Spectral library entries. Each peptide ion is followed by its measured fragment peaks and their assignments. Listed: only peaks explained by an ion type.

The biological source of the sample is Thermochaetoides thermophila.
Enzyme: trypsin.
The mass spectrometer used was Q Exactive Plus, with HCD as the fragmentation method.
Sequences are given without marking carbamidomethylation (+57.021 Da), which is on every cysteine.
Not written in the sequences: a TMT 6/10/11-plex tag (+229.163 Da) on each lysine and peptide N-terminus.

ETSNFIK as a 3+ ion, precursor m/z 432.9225
120.08 48 = immonium F;
230.17 10 = tag ion;
331.22 2 = a1;
359.21 10 = b1;
359.25 2 = y1-17;
376.27 100 = y1;
442.25 4 = b2-18;
460.26 17 = b2;
489.36 37 = y2;
519.30 4 = a3;
529.28 12 = b3-18;
547.29 20 = b3;
633.34 16 = a4;
636.43 5 = y3;
643.32 6 = b4-18;
661.33 56 = b4;
780.41 11 = a5;
791.38 2 = b5-17;
808.40 11 = b5
Probability: 0.99